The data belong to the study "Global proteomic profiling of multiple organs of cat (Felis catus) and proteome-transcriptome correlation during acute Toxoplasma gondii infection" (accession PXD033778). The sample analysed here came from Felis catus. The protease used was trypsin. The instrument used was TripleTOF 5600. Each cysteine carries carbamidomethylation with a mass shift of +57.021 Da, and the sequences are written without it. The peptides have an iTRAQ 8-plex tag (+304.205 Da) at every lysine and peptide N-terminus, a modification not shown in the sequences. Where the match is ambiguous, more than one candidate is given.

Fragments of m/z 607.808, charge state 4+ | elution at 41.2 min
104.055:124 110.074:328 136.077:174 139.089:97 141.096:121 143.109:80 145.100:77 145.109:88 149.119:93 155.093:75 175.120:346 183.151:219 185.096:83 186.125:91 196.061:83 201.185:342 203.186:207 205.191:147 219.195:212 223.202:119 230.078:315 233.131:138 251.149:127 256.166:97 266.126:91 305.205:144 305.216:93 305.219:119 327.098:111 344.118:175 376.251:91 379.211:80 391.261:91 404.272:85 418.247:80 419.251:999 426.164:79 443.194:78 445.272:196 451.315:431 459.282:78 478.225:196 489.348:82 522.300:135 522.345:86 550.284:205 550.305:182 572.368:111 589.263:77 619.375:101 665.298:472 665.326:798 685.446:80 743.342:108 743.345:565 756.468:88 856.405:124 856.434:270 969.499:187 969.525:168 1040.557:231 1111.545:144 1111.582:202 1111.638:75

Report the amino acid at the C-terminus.
R, that is, arginine.

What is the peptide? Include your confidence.
NMDPLNDNVAALLHQSTDR - very strong

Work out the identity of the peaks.
104.055 immonium M; 110.074 immonium H; 175.120 y1; 256.166 AAL internal; 305.216 intact tag; 344.118 NDN internal; 379.211 LHQ internal; 391.261 a1; 419.251 b1; 478.225 y4; 522.300 a2; 550.305 b2; 589.263 y5-NH3; 665.326 b3; 743.342 y6; 856.434 y7; 969.499 y8; 1040.557 y9; 1111.582 y10

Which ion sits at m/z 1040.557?
The annotation at m/z 1040.557 is y9, which stands for the last 9 residues (ALLHQSTDR), charge 1+.

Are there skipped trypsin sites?
No site was missed.

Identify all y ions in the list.
y1, y4, y6, y7, y8, y9 and y10.

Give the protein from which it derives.
Myosin heavy chain 14 (MYH14, A0ABI8A7B1), residues 566 to 584.